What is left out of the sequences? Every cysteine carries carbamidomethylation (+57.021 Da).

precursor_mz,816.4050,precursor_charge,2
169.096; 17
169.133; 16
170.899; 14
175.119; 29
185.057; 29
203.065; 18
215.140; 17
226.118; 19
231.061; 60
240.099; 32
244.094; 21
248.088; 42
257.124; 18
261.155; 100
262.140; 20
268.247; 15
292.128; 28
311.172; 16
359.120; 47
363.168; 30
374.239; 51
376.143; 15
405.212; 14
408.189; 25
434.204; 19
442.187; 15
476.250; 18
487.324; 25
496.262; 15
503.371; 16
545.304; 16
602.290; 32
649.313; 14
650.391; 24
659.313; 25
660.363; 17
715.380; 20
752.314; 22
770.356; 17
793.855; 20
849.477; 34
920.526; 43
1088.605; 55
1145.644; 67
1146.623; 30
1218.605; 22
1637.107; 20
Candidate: DDQQGPAAAQYIINK
ID confidence: 99%
PTMs: none | Calculated mass: 1630.7951 Da | Precursor mass error: +0.2 ppm | Explained intensity: 59% | Bond coverage: 10 of 14 | From protein: Leucine/isoleucine/valine transporter subunit, periplasmic-binding component of ABC superfamily (livK1, Q1LKG9) | Protein's organism: Cupriavidus metallidurans | Neutral mass: 1630.795 Da | Order taken from the database: P6-A7, A9-Q10, N14-K15
Peak labels: 261.155: y2, 1145.644: y11, 231.061: b2, 1088.605: y10, 374.239: y3, 359.120: b3, 920.526: y8, 849.477: y7, 602.290: int PAAAQY, 363.168: int AQY, 292.128: int QY, 487.324: y4, 650.391: y5, 244.094: int DQ, 226.118: int GPA, 434.204: int AAQY, 203.065: a2, 476.250: int AQYI, 257.124: int QQ, 169.096: int PA, 311.172: int PAAA, 405.212: int QYI

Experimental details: The sample analysed here came from Cupriavidus metallidurans CH34. Experimental condition: medium: Tris-buffered mineral salt medium with sodium gluconate. Enzyme used for proteolysis: trypsin. Peptides were fragmented with HCD and the spectra were recorded on Orbitrap Exploris 480.